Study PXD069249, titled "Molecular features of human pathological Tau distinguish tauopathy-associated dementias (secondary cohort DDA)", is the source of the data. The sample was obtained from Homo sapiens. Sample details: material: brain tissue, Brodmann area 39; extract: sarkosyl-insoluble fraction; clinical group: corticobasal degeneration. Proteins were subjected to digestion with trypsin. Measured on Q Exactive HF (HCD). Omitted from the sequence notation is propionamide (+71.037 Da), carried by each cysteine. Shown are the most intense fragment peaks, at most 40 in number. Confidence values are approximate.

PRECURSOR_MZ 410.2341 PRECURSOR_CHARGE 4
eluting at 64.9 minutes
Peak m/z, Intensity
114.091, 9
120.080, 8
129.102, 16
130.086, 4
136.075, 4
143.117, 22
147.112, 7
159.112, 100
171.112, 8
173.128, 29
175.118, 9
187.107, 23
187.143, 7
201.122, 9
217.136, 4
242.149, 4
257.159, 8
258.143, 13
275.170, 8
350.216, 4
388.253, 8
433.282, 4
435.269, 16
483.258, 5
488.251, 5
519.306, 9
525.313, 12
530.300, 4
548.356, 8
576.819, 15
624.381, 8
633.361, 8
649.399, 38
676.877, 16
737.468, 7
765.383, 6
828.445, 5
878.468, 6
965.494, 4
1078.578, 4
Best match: SVVSLDGDKLVHIQK (99%)
Modifications: none
Chemical formula: C72H124N20O23
Theoretical neutral mass: 1636.9148 Da
Precursor error: -4.6 ppm
Source protein: Fatty acid-binding protein, brain (FABP7, O15540)
Taxon: Homo sapiens
Measured neutral mass: 1636.907 Da
Order taken from the database: S1-V2, G7-D8
Peak labels:
mz,ion
159.11,a2
173.13,int SL-CO
187.11,b2
129.10,y1-H2O
676.88,y12^2+
576.82,y10^2+
258.14,y2-NH3
525.31,y4
519.31,y9^2+
201.12,int SL
633.36,y11^2+
275.17,y2
257.16,y2-H2O
388.25,y3
624.38,y5
147.11,y1
737.47,y6
350.22,int LVH
242.15,int IQ
130.09,y1-NH3
433.28,y7^2+